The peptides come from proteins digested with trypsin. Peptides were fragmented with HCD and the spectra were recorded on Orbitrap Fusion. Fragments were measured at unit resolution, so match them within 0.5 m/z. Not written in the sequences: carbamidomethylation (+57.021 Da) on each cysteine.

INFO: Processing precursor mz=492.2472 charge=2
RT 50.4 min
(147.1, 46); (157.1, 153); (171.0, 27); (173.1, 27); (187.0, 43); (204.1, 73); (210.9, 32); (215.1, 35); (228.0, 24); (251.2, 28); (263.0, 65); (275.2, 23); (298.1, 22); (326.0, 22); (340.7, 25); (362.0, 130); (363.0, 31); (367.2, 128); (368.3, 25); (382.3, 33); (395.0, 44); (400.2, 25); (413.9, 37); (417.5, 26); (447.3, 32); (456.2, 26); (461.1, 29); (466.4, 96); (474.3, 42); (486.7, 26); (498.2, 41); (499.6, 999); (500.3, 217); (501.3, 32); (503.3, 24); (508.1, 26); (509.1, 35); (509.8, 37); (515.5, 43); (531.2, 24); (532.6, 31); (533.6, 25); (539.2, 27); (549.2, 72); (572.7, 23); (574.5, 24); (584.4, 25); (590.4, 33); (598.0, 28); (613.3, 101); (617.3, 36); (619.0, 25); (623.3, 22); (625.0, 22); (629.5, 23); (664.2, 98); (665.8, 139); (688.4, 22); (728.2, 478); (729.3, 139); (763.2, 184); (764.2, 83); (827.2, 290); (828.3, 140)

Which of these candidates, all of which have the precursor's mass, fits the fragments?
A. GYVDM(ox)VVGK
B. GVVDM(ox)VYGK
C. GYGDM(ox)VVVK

B, that is, GVVDM(ox)VYGK.

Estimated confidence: confident
Peak labels: {"147.1": "y1", "157.1": "b2", "204.1": "y2", "367.2": "y3", "368.3": "y3 M+1", "466.4": "y4", "613.3": "y5", "617.3": "b6", "728.2": "y6", "729.3": "y6 M+1", "827.2": "y7", "828.3": "y7 M+1"}